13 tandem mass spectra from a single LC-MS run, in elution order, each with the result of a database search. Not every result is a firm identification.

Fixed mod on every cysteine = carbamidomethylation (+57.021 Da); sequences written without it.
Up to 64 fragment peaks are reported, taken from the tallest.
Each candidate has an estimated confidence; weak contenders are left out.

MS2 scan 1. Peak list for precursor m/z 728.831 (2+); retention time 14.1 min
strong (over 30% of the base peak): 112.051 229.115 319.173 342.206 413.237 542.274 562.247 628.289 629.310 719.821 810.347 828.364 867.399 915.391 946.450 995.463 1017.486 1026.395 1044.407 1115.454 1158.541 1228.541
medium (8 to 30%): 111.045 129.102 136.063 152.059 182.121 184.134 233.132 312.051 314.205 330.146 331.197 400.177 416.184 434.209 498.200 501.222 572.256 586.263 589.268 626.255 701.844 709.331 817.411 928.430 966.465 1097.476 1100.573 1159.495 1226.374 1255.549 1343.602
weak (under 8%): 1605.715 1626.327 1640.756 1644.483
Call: LDLAESTTGAS(ph)PSK
Certainty: 0.95
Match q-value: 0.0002
Identified fragments: 129.102 y1-H2O; 229.115 b2; 314.205 a3; 331.197 y3; 342.206 b3; 413.237 b4; 498.200 y4; 542.274 b5; 626.255 y6; 629.310 b6; 719.821 parent-H2O^2+; 810.347 y8-H2O; 817.411 y9-H3PO4; 828.364 y8; 915.391 y9; 946.450 y10-H3PO4; 1017.486 y11-H3PO4; 1026.395 y10-H2O; 1044.407 y10; 1115.454 y11; 1228.541 y12

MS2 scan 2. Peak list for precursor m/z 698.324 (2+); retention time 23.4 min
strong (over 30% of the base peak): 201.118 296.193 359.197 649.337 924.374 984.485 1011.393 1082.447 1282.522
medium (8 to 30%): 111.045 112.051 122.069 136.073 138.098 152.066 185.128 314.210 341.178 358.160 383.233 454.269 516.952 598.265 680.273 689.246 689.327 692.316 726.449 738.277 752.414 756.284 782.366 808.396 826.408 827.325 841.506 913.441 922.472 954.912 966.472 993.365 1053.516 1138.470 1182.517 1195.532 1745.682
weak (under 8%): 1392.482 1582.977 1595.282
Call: ISLASPAETS(ph)PDK
Certainty: 0.95
Identified fragments: 185.128 int LA; 296.193 b3-H2O; 314.210 b3; 341.178 y3-H2O; 359.197 y3; 454.269 b5-H2O; 598.265 y11^2+; 649.337 parent-H3PO4^2+; 689.327 parent-H2O^2+; 738.277 y6-H2O; 756.284 y6; 826.408 y8-H3PO4; 827.325 y7; 913.441 y9-H3PO4; 924.374 y8; 984.485 y10-H3PO4; 1011.393 y9; 1082.447 y10; 1195.532 y11

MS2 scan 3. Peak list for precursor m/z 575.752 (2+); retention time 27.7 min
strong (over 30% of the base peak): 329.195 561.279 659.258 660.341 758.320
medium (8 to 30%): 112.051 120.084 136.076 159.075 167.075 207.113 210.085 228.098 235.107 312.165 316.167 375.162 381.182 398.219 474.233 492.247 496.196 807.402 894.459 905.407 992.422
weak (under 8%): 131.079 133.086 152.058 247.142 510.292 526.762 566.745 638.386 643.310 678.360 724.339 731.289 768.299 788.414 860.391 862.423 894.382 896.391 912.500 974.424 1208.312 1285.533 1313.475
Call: ASSFVYS(ph)PGR
Certainty: 0.99
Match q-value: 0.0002
Identified fragments: 131.079 a2; 136.076 imm(Y); 159.075 b2; 207.113 int SF-CO; 228.098 b3-H2O; 235.107 int SF; 312.165 y3-NH3; 329.195 y3; 375.162 b4-H2O; 398.219 y4-H3PO4; 474.233 b5-H2O; 492.247 b5; 496.196 y4; 526.762 parent-H3PO4^2+; 561.279 y5-H3PO4; 566.745 parent-H2O^2+; 659.258 y5; 660.341 y6-H3PO4; 724.339 b7-H3PO4; 758.320 y6; 807.402 y7-H3PO4; 894.459 y8-H3PO4; 905.407 y7; 974.424 y8-H2O; 992.422 y8

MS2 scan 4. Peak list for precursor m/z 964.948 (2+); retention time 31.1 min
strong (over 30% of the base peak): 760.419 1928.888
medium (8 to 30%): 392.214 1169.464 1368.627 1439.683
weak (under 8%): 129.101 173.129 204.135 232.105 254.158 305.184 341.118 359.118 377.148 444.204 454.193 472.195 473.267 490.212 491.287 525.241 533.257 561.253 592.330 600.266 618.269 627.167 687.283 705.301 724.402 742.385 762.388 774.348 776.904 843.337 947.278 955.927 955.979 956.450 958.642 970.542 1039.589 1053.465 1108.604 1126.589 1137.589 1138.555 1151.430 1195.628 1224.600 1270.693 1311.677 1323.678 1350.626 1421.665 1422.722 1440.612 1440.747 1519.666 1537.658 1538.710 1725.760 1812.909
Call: DSSSIAGSSS(ph)PIPATVSTGK
Certainty: 0.90
Other contenders: DSSSIAGSS(ph)SPIPATVSTGK [0.05]
The site of the modification is ambiguous.
Identified fragments (top candidate): 129.101 y1-H2O; 204.135 y2; 305.184 y3; 359.118 b4-H2O; 392.214 y4; 472.195 b5-H2O; 473.267 y5-H2O; 490.212 b5; 491.287 y5; 533.257 a6; 561.253 b6; 592.330 y6; 600.266 b7-H2O; 618.269 b7; 687.283 b8-H2O; 705.301 b8; 760.419 y8; 955.927 parent-H2O^2+; 956.450 parent-NH3^2+; 970.542 y10; 1039.589 y11-H3PO4; 1126.589 y12-H3PO4; 1169.464 b12; 1224.600 y12; 1350.626 y14-H2O; 1368.627 y14; 1421.665 y15-H2O; 1439.683 y15; 1519.666 b16-H2O; 1537.658 b16; 1725.760 b18; 1928.888 parent

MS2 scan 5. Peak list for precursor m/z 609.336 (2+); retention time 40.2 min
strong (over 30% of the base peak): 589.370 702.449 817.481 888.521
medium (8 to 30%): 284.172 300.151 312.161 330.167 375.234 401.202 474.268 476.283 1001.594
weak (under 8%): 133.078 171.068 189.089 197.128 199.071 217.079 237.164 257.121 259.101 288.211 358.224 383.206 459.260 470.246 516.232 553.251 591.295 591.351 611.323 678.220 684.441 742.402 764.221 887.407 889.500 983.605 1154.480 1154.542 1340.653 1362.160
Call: DTIADIITSIR
Certainty: 0.90
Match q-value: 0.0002
Identified fragments: 189.089 a2; 199.071 b2-H2O; 217.079 b2; 312.161 b3-H2O; 330.167 b3; 375.234 y3; 401.202 b4; 459.260 y4-NH3; 476.283 y4; 516.232 b5; 589.370 y5; 684.441 y6-H2O; 702.449 y6; 742.402 b7; 817.481 y7; 888.521 y8; 983.605 y9-H2O; 1001.594 y9

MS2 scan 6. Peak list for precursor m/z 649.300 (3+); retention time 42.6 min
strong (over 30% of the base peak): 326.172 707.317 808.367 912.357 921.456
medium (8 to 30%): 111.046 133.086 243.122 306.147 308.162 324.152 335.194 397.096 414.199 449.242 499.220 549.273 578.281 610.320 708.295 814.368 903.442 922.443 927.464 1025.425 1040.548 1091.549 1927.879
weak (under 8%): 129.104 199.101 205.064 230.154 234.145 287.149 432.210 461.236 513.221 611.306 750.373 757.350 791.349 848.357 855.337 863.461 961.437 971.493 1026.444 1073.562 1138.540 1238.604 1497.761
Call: TKDS(ph)PVM(ox)GLLTEENTSK
Certainty: 0.95
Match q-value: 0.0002
Identified fragments: 129.104 y1-H2O; 205.064 int M(ox)G; 230.154 b2; 234.145 y2; 335.194 y3; 414.199 b4-H3PO4; 432.210 y4-NH3; 449.242 y4; 461.236 y8^2+; 513.221 b9^2+; 578.281 y5; 610.320 b6-H3PO4; 707.317 y6; 708.295 b6; 757.350 b7-H3PO4; 791.349 y7-NH3; 808.367 y7; 814.368 b8-H3PO4; 848.357 b15-NH3^2+; 855.337 b7; 903.442 y8-H2O; 912.357 b8; 921.456 y8; 927.464 b9-H3PO4; 961.437 b9-CH4SO; 1025.425 b9; 1040.548 b10-H3PO4; 1073.562 y10-H2O; 1091.549 y10; 1138.540 b10; 1238.604 y11

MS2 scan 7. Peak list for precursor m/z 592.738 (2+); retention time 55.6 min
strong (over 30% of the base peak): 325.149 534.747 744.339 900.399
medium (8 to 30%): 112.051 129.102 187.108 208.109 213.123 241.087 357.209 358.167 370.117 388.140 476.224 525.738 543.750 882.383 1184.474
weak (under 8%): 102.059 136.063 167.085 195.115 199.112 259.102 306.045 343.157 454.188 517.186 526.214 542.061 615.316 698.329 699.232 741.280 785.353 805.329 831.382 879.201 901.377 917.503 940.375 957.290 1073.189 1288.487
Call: KVEEEESS(ph)PA
Certainty: 0.98
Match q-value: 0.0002
Identified fragments: 187.108 y2; 343.157 y4-H3PO4; 357.209 b3; 543.750 parent-H3PO4^2+; 699.232 y6; 744.339 b6; 831.382 b7; 900.399 b8-H3PO4; 957.290 y8; 1184.474 parent

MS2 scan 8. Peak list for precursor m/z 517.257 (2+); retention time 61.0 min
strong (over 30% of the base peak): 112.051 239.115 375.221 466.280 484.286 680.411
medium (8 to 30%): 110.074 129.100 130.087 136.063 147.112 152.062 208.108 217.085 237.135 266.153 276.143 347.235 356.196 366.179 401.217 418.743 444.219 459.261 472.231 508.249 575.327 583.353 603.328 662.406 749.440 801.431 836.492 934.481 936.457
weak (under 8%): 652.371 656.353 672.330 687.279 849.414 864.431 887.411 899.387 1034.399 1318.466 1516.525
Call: VSS(ph)PVHTVK
Certainty: 0.95
Identified fragments: 130.087 y1-NH3; 147.112 y1; 237.135 int VH; 239.115 int HT; 347.235 y3; 375.221 y7-H3PO4^2+; 418.743 y8-H3PO4^2+; 466.280 y4-H2O; 484.286 y4; 508.249 parent-H2O^2+; 583.353 y5; 662.406 y6-H2O; 680.411 y6; 687.279 b6; 749.440 y7-H3PO4; 887.411 b8

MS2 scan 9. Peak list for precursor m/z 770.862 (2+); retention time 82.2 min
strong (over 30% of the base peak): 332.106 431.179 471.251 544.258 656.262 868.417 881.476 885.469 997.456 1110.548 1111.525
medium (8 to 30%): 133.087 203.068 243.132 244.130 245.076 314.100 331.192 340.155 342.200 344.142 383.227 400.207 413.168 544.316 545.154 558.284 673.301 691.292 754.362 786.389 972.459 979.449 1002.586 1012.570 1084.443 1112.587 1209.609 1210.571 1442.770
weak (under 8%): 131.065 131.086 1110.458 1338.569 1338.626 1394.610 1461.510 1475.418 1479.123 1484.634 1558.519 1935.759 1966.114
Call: SDEVIEVLSAS(ph)PSK
Certainty: 0.70
Other contenders: SDEVIEVLSASPS(ph)K [0.25]
The site of the modification is ambiguous.
Identified fragments (top candidate): 203.068 b2; 243.132 int IE; 245.076 int DE; 314.100 b3-H2O; 331.192 y3; 332.106 b3; 342.200 int EVI; 344.142 int DEV; 413.168 b4-H2O; 431.179 b4; 471.251 y5-H3PO4; 544.258 b5; 558.284 y6-H3PO4; 656.262 y6; 673.301 b6; 754.362 b7-H2O; 868.417 y8; 885.469 b8; 979.449 y9-H2O; 997.456 y9; 1012.570 y10-H3PO4; 1110.548 y10; 1209.609 y11; 1394.610 b13

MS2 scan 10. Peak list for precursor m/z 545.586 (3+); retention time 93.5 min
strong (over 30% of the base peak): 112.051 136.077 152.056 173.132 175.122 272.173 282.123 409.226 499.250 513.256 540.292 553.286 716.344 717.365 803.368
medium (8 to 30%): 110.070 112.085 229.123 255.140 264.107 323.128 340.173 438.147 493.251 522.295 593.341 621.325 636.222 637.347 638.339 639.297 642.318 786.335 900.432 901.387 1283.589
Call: SLNRS(ph)PPSYGSHPR
Certainty: 0.70
Other contenders: S(ph)LNRSPPSYGSHPR [0.30]
The site of the modification is ambiguous.
Identified fragments (top candidate): 110.070 imm(H); 136.077 imm(Y); 173.132 a2; 175.122 y1; 264.107 int GSH-H2O; 272.173 y2; 282.123 int GSH; 409.226 y3; 438.147 int NRS(ph); 499.250 y9^2+; 540.292 b5-H3PO4; 553.286 y5; 637.347 b6-H3PO4; 716.344 y6; 803.368 y7; 900.432 y8; 901.387 b8-H2O

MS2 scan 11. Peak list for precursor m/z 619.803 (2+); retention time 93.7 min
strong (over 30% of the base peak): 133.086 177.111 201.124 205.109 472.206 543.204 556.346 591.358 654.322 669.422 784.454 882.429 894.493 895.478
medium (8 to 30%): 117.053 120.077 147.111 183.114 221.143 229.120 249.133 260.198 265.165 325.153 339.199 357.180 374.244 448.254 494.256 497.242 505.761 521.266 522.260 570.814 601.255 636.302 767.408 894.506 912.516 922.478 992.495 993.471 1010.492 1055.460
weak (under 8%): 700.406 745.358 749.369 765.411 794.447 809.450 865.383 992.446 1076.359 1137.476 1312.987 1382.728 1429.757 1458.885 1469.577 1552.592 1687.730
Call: DIQDIS(ph)LNLK
Certainty: 0.99
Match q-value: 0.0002
Identified fragments: 147.111 y1; 201.124 a2; 229.120 b2; 260.198 y2; 357.180 b3; 374.244 y3; 472.206 b4; 497.242 y8-NH3^2+; 556.346 y5-H3PO4; 570.814 parent-H3PO4^2+; 636.302 y5-H2O; 654.322 y5; 669.422 y6-H3PO4; 767.408 y6; 784.454 y7-H3PO4; 865.383 b7; 882.429 y7; 912.516 y8-H3PO4; 992.495 y8-H2O; 993.471 y8-NH3; 1010.492 y8

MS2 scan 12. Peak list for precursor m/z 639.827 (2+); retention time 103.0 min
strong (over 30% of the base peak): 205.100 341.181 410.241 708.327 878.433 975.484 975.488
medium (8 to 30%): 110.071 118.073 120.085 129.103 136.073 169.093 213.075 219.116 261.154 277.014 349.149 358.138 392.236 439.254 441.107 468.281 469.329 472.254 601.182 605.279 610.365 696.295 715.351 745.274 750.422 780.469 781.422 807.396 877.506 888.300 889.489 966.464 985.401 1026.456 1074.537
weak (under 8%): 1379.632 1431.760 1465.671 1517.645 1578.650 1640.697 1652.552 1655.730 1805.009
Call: FGVPAVSLPS(ph)PK
Certainty: 0.98
Identified fragments: 129.103 y1-H2O; 205.100 b2; 410.241 y4-H3PO4; 439.254 y9-H3PO4^2+; 468.281 int PAVSL; 472.254 b5; 708.327 y6; 807.396 y7; 877.506 y9-H3PO4; 878.433 y8; 975.488 y9

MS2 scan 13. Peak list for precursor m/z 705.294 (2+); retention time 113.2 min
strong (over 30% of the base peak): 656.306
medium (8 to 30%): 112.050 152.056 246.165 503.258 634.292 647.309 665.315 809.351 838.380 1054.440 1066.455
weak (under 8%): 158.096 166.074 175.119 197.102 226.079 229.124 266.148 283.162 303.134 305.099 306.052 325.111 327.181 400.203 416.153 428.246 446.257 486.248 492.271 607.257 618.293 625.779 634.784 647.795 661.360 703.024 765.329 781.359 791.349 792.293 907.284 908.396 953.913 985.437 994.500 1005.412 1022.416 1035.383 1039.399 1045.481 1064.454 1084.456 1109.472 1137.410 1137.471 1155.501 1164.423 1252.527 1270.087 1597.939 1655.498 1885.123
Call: RTS(ph)FGYDQEAR
Certainty: 0.60
Other contenders: RT(ph)SFGYDQEAR [0.35]
The site of the modification is ambiguous.
Identified fragments (top candidate): 175.119 y1; 327.181 b3-H3PO4; 503.258 y4; 618.293 y5; 656.306 parent-H3PO4^2+; 781.359 y6; 792.293 b6; 809.351 b7-H3PO4; 838.380 y7; 985.437 y8; 1035.383 b8; 1054.440 y9-H3PO4; 1066.455 b9-H3PO4; 1155.501 y10-H3PO4; 1164.423 b9

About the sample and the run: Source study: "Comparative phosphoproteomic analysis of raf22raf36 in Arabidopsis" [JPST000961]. The sample was prepared from Arabidopsis thaliana. enzyme=trypsin. Run on TripleTOF 5600.